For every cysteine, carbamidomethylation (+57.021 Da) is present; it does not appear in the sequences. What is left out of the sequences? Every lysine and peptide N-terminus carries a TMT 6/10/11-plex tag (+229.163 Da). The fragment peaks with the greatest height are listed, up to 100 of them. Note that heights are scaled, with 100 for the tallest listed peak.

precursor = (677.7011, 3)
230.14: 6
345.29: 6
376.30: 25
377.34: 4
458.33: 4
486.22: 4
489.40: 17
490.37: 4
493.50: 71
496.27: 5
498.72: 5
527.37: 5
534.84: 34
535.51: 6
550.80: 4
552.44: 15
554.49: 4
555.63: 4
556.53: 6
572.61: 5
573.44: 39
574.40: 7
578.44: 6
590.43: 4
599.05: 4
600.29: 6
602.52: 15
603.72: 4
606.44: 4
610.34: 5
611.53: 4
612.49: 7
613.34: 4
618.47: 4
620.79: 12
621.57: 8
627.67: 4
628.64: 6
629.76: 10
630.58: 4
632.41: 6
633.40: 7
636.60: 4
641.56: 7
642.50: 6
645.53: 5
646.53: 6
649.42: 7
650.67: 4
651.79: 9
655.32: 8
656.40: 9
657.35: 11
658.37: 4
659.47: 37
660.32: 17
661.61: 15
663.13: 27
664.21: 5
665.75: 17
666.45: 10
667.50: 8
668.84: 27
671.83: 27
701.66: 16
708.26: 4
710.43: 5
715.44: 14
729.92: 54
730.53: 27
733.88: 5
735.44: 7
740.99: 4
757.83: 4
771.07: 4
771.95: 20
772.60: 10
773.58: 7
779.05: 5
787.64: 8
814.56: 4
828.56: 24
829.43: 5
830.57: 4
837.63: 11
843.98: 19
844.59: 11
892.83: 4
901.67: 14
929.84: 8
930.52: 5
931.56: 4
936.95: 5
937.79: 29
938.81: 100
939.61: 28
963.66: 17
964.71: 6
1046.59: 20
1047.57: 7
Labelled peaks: 376.30 y1 +K, 489.40 y2 +L, 602.52 y3 +L, 701.66 y4 +V, 963.66 y6 +MM, 629.76 y9++ +ASD[Cation:Na], 729.92 y11++ +TV, 843.98 y13++ +LD, 345.29 b1 +D, 458.33 b2 +L, 573.44 b3 +D, 534.84 b8++, 665.75 b10++ +MM, 715.44 b11++ +V, 771.95 b12++ +L, 828.56 b13++ +L, 814.56 y5-H2O, 656.40 b4-H2O, 671.83 parent-H2O+++, 377.34 y1 M+1, 490.37 y2 M+1, 574.40 b3 M+1, 964.71 y6 M+1
Potential peptides:
1. DLDTVASDMMVLLK with a sodium ion in place of a proton (+21.982 Da); the site is not settled - probable, 90%
Source protein: Retinoid-inducible serine carboxypeptidase (Scpep1, Q920A5)
Position in protein: 134-147
Species: Mus musculus

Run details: The sample derives from Mus musculus. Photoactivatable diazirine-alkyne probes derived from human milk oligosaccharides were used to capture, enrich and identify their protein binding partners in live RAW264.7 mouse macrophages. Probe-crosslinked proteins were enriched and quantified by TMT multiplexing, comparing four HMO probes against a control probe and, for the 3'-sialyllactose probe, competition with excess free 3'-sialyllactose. Experimental condition: strain: RAW 264.7; material: macrophage cells; extract: streptavidin enrichment of probe-crosslinked proteins. The proteins underwent trypsin digestion. Fragmentation was carried out by CID. Expect fragment mass errors of up to 0.5 m/z.